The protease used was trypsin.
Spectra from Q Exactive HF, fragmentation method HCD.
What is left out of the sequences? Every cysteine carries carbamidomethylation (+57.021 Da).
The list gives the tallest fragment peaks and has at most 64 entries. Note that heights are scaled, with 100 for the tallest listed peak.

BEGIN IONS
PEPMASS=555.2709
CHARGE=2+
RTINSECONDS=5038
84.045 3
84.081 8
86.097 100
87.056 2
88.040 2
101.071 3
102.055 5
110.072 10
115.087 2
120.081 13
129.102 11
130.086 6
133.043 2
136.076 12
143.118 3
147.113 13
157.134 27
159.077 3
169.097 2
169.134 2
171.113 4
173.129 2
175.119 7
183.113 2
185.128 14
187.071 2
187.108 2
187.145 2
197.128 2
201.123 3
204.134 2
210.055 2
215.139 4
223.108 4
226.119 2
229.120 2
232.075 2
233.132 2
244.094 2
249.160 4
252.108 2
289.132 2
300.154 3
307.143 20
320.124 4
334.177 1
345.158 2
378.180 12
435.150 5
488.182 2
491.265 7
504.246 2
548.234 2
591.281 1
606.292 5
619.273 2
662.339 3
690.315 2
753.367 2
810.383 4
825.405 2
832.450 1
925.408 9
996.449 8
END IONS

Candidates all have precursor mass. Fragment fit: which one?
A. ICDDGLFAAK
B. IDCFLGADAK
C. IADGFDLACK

IADGFDLACK (C). Tally of matched b and y ions: 2 for A, 3 for B and 13 for C.

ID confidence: 99%
Explained peaks: 147.11 -> y1 +K; 307.14 -> y2 +C; 378.18 -> y3 +A; 491.27 -> y4 +L; 606.29 -> y5 +D; 753.37 -> y6 +F; 810.38 -> y7 +G; 925.41 -> y8 +D; 996.45 -> y9 +A; 185.13 -> b2 +IA; 300.15 -> b3 +D; 504.25 -> b5 +GF; 619.27 -> b6 +D; 129.10 -> y1-H2O; 130.09 -> y1-NH3; 289.13 -> y2-H2O; 157.13 -> a2; 591.28 -> a6; 159.08 -> internal AD-CO; 187.07 -> internal AD; 201.12 -> internal DL-CO; 229.12 -> internal DL; 232.08 -> internal AC; 244.09 -> internal ADG; 320.12 -> internal DGF; 345.16 -> internal LAC; 435.15 -> internal DGFD; 84.08 -> imm K-NH3; 86.10 -> imm L/I; 88.04 -> imm D; 120.08 -> imm F; 133.04 -> imm C(cam)